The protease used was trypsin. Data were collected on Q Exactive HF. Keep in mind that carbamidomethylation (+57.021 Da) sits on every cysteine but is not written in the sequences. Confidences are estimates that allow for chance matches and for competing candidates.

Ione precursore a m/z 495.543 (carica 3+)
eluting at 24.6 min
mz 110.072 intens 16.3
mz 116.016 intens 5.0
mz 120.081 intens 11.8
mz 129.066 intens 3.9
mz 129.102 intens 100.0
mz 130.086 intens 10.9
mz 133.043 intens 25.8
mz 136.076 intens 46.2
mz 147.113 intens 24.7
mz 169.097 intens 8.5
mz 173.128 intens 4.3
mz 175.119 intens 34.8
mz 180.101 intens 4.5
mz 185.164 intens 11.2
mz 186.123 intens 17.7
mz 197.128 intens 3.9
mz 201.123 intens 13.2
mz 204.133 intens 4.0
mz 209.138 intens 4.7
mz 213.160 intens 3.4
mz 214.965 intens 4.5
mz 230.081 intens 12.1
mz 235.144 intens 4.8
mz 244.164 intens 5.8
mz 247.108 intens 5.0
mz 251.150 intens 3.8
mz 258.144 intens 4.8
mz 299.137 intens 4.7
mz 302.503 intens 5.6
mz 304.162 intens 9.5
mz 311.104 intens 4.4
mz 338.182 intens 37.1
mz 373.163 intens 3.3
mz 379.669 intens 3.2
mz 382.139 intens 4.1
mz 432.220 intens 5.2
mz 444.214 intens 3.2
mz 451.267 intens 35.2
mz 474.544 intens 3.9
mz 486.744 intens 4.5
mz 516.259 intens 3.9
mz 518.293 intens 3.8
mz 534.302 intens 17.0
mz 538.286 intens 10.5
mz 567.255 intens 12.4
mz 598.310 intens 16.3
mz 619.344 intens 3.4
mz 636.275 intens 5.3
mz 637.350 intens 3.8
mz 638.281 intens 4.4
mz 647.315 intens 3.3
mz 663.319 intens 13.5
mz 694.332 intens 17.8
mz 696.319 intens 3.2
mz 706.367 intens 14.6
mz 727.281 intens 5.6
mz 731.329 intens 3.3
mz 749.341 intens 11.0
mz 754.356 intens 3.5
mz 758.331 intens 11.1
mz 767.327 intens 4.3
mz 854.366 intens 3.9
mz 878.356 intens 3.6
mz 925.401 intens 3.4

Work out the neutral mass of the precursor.
Neutral mass = 3 × (m/z − 1.00728) = 1483.607 Da.

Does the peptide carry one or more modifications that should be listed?
Reportable modification: yes; oxidation on M4 and oxidation on M8.

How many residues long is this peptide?
Residue count: 11.

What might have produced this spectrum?
GKYM(ox)ACCM(ox)LYR
Certainty: almost certain, 99%

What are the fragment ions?
C(cam) immonium = 133.043; Y immonium = 136.076; b2-NH3 = 169.097; y1 = 175.119; b2 = 186.123; y2 = 338.182; y5(2+) = 379.669; b4-CH4SO = 432.220; y3 = 451.267; y4-CH4SO = 534.302; b5 = 567.255; y5-CH4SO = 694.332; y5 = 758.331; y6-CH4SO = 854.366; y7-CH4SO = 925.401